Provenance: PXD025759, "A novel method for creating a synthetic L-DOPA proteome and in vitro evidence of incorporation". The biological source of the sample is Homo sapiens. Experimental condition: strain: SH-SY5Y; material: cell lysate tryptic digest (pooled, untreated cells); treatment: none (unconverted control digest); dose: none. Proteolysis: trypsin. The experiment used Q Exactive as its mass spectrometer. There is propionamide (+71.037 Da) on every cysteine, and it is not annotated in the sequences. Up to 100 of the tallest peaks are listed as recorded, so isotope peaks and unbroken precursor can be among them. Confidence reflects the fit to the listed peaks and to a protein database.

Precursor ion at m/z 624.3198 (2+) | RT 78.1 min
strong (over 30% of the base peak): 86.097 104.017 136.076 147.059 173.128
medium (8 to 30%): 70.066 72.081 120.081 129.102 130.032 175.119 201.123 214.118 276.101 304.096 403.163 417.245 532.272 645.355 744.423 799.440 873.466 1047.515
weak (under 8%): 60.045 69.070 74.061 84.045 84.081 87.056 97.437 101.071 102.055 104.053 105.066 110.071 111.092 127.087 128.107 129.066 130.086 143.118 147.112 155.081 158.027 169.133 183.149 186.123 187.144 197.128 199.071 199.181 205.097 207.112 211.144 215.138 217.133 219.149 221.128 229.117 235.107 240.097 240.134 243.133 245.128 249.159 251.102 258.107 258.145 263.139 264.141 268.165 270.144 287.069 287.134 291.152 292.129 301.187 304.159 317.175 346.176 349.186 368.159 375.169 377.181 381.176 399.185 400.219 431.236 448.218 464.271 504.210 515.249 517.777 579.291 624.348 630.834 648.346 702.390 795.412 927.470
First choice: SICEVLDLER - confident, 99%
Modifications: only the fixed ones
Molecular formula: C52H90N14O19S
Theoretical neutral mass: 1246.6227 Da
Error: +1.8 ppm
Matched intensity: 50%
Bond coverage: 8 of 9
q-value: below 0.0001
Source protein: Protein DEK (DEK, P35659)
Residues: 159-168
Precursor neutral mass: 1246.625 Da
Marked peaks: a2+ 173.13 | imm L/I 86.10 | y5+ 645.36 | y6+ 744.42 | b2+ 201.12 | int. CE 304.10 | y3+ 417.25 | y1+ 175.12 | y4+ 532.27 | imm V 72.08 | int. CEV 403.16 | int. CE-CO 276.10 | y7+ 873.47 | y8+ 1047.52 | b3+ 375.17 | imm E 102.06 | int. LE-CO 215.14 | y2+ 304.16 | imm E-H2O 84.05 | a1+ 60.05 | y4-NH3+ 515.25 | int. EV 229.12 | int. LE 243.13 | b4+ 504.21 | y2-NH3+ 287.13 | y3-NH3+ 400.22